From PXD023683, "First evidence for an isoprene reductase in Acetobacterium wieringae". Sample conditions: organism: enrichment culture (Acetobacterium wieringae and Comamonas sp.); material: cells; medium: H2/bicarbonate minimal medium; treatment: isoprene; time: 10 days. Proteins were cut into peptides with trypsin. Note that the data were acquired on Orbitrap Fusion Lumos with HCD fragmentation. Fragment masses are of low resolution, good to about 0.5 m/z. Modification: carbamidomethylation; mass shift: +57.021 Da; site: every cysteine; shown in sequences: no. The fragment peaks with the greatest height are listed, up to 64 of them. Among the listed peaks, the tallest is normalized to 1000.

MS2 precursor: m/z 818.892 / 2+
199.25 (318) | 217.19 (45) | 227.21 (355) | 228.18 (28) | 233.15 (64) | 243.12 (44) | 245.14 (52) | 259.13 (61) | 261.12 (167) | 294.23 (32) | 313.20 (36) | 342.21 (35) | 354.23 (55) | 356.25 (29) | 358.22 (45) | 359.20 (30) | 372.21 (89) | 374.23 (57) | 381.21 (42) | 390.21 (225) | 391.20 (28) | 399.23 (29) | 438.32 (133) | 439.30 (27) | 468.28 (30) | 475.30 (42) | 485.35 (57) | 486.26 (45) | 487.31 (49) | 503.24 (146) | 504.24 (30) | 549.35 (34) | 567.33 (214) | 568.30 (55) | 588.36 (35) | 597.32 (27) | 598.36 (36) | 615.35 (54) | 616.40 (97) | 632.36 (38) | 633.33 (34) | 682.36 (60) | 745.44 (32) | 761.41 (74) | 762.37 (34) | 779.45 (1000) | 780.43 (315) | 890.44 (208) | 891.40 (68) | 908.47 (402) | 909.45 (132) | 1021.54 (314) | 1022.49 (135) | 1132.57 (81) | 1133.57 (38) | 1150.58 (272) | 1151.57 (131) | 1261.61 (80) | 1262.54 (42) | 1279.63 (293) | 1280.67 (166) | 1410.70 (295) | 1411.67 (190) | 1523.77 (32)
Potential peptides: {"ILMEEIEPDEGSFK": "almost certain, 99%"}
Mods: none; Elemental formula: C72H113N15O26S; Bonds covered: 12 of 13; Precursor neutral mass: 1635.769 Da
Explained peaks:
  779.45 y7
  908.47 y8
  227.21 b2
  199.25 a2
  780.43 y7 isotope
  1021.54 y9
  1410.70 y12
  1279.63 y11
  1150.58 y10
  390.21 y7^2+
  567.33 y5
  890.44 y8-H2O
  1411.67 y12 isotope
  1280.67 y11 isotope
  1022.49 y9 isotope
  438.32 y4
  909.45 y8 isotope
  1151.57 y10 isotope
  616.40 b5
  1132.57 y10-H2O
  1261.61 y11-H2O
  761.41 y7-H2O
  682.36 y6
  568.30 y5 isotope
  487.31 b4
  358.22 b3
  381.21 y3
  598.36 b5-H2O
  588.36 a5
  549.35 y5-H2O
  1523.77 y13
  294.23 y2
  439.30 y4 isotope